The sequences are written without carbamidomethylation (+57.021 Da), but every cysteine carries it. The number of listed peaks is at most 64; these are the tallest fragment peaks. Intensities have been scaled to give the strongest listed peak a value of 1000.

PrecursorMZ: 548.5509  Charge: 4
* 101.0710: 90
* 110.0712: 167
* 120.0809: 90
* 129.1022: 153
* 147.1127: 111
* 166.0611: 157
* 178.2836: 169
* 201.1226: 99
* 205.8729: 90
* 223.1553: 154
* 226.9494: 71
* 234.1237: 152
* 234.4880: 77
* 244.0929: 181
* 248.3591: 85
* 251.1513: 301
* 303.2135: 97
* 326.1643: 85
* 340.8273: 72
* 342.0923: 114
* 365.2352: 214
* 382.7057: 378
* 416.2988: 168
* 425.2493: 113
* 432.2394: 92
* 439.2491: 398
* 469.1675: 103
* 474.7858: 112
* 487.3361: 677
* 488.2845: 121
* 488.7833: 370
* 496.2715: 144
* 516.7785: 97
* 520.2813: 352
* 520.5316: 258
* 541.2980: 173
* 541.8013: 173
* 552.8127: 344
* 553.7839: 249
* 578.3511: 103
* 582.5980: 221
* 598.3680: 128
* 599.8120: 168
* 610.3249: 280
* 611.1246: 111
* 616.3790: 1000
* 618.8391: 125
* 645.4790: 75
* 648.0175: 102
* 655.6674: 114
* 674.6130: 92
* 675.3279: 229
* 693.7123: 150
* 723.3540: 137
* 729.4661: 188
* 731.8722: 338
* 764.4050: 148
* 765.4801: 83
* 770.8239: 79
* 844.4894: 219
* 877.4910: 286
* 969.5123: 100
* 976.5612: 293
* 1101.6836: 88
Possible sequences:
* IHLREDLVQDQDLEAIRK - 99%
Modified residues: none; Intensity explained: 64%
Assigned peaks:
101.0710: Imm-Q
110.0712: Imm-H
129.1022: y1-H2O
147.1127: y1
223.1553: a2
244.0929: QD internal
251.1513: b2
303.2135: y2
365.2352: y6++
382.7057: b6++
416.2988: y3
439.2491: b7++
487.3361: y4
488.7833: b8++
520.2813: y17++++
520.5316: y17++++ M+1
552.8127: b9++
598.3680: y5-H2O
599.8120: y10-NH3++
610.3249: b10++
616.3790: y5
723.3540: b12-NH3++
729.4661: y6
731.8722: b12++
764.4050: b6
844.4894: y7
877.4910: b7
976.5612: b8

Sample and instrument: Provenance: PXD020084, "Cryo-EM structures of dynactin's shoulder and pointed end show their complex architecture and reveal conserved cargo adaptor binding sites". Sample organism: Homo sapiens. Experimental condition: run type: fraction series; material: purified dynactin complex from brain; treatment: BS3 crosslinking; dose: 1.5 mM BS3; time: 2 hours crosslinking at 4 °C; extract: strong cation exchange crosslink enrichment; fraction: SCX fractions 24-27. Enzymatic digestion was performed using trypsin. The instrument was Orbitrap Fusion Lumos.